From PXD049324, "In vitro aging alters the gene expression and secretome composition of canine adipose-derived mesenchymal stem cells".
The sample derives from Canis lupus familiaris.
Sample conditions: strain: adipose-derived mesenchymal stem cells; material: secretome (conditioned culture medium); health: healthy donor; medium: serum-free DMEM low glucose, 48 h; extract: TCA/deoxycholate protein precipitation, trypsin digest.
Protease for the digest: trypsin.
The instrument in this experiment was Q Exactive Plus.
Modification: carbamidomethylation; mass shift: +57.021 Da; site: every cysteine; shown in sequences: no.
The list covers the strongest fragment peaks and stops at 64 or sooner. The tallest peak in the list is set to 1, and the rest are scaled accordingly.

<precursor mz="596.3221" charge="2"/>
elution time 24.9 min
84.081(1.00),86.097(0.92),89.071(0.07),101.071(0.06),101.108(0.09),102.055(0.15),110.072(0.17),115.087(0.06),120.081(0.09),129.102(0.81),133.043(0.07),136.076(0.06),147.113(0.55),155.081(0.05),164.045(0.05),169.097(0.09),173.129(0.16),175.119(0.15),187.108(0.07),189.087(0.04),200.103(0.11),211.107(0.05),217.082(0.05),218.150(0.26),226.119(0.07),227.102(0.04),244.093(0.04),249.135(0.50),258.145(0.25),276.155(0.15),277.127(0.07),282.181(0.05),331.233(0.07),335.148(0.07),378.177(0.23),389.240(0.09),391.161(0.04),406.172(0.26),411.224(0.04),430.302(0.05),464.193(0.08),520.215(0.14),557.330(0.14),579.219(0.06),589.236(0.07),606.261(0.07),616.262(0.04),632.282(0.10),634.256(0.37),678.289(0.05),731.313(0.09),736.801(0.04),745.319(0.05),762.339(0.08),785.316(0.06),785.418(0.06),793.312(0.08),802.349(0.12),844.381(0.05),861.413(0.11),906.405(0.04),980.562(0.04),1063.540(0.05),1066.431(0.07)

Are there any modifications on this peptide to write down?
No modifications to list.

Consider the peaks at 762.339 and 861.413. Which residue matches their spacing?
Here the gap is 99.074, a match for valine (V) with its residue mass of 99.068.

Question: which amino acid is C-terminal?
That is lysine (K).

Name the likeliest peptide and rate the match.
KNENFEVIAK [99%]

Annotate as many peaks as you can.
Imm-K-NH3	84.081
Imm-L/I	86.097
y1-H2O	129.102
y1	147.113
y2	218.150
Imm-E	102.055
b7	861.413
Imm-F	120.081
a1	101.108
b6	762.339
b2-NH3	226.119
y3	331.233
b6-NH3	745.319
b7-NH3	844.381
y4	430.302
y9	1063.540
int(ENF)	391.161
Another precursor seems to contribute: LSPQGTHCIDVDECR, charge 3, m/z 596.27; its peaks: y1 175.119, y2 335.148, y3 464.193, y4 579.219, y5 678.289, y6 793.312, y8 1066.431